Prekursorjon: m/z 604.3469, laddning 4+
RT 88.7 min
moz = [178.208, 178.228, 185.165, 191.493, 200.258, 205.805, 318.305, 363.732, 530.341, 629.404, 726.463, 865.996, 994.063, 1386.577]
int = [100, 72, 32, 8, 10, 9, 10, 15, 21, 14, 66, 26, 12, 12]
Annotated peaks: 185.165 is a2 | 363.732 is y5^2 | 530.341 is y3 | 629.404 is y4 | 726.463 is y5 | 865.996 is y14^2
Leading candidate: VLSEAAISASLEKFEIPVK(gg)IR
Posterior probability: 60%

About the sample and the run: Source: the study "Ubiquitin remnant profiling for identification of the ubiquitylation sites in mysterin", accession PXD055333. This sample is of Homo sapiens origin. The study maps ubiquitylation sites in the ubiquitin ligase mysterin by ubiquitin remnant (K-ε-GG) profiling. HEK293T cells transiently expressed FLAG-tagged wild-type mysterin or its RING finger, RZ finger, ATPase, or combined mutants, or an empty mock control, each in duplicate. Sample details: strain: HEK293T; material: cells; genotype: mysterin RZ finger mutant (H4509A) overexpression; extract: K-ε-GG ubiquitin remnant peptide enrichment. Digestion of the proteins employed trypsin. Spectra were recorded on Orbitrap Fusion Lumos using HCD fragmentation.